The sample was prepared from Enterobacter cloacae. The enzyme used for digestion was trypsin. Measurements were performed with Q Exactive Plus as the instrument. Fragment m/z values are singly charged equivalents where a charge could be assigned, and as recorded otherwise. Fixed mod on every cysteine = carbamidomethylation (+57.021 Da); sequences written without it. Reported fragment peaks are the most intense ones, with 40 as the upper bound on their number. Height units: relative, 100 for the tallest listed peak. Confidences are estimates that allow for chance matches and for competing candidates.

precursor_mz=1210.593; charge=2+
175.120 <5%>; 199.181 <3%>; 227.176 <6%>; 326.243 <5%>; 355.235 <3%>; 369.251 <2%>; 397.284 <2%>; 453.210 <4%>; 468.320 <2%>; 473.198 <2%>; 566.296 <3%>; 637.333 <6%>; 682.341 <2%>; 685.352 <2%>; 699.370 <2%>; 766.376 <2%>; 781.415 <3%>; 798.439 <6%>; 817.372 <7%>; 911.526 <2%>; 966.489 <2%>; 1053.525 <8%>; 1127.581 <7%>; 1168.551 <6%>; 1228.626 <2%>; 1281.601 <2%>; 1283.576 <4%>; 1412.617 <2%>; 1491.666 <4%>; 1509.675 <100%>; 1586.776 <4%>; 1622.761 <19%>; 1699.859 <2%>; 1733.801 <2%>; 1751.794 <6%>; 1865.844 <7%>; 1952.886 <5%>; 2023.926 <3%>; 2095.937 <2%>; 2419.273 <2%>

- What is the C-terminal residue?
  Arginine, i.e. R.

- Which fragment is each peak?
  175.120,y1+ +R
453.210,y3+ +YD
566.296,y4+ +L
637.333,y5+ +A
766.376,y6+ +E
966.489,y8+ +SL
1053.525,y9+ +S
1168.551,y10+ +D
1283.576,y11+ +D
1412.617,y12+ +E
1509.675,y13+ +P
1622.761,y14+ +L
1751.794,y15+ +E
1865.844,y16+ +N
1952.886,y17+ +S
2023.926,y18+ +A
227.176,b2+ +LL
326.243,b3+ +V
397.284,b4+ +A
468.320,b5+ +A
798.439,b8+ +SNE
911.526,b9+ +L
1491.666,y13-H2O+
1733.801,y15-H2O+
781.415,b8-NH3+
199.181,a2+
355.235,LVAA internal

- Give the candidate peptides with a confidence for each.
  LLVAASNELPEDDSSLEALYDR
ID confidence: 99%